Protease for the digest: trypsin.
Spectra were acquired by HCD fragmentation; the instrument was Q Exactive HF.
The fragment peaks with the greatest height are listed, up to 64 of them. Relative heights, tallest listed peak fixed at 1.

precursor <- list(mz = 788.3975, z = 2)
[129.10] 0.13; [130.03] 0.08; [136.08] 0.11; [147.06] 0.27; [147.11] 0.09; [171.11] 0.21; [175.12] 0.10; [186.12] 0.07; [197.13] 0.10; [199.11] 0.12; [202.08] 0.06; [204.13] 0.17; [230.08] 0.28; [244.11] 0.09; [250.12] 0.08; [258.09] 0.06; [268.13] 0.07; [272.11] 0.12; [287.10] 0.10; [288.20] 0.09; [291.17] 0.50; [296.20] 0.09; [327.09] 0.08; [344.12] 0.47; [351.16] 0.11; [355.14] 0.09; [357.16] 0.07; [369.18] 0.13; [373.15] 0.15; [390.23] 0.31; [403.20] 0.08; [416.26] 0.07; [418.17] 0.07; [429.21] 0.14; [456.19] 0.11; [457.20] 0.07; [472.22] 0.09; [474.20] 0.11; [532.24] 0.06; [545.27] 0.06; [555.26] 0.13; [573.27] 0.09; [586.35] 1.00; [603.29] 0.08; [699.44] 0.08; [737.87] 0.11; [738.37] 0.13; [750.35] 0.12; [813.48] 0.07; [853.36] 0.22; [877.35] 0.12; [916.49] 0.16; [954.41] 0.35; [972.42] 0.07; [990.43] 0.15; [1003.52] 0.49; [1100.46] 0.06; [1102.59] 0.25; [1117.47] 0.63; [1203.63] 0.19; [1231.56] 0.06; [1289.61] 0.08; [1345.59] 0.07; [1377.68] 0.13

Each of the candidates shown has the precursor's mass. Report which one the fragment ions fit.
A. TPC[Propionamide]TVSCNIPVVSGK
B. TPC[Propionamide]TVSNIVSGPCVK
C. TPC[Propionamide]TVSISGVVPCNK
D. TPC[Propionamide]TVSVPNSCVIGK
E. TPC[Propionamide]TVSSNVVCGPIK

A
b and y ions that find a matching peak: 19 for A, 11 for B, 11 for C, 12 for D and 11 for E.

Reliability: highly likely
Identified fragments:
129.10 y1-H2O+
147.11 y1+
171.11 a2+
186.12 y2-H2O+
197.13 internal PV
199.11 b2+
204.13 y2+
244.11 internal PC[Propionamide]-CO
272.11 internal PC[Propionamide]
291.17 y3+
296.20 internal PVV
355.14 b3-H2O+
373.15 b3+
390.23 y4+
418.17 internal SCNI
456.19 b4-H2O+
472.22 internal PC[Propionamide]TV
474.20 b4+
545.27 a5+
555.26 b5-H2O+
573.27 b5+
586.35 y6+
699.44 y7+
737.87 y14++
738.37 y14++ 13C
813.48 y8+
877.35 b8+
916.49 y9+
972.42 b9-H2O+
990.43 b9+
1003.52 y10+
1102.59 y11+
1203.63 y12+
1377.68 y13+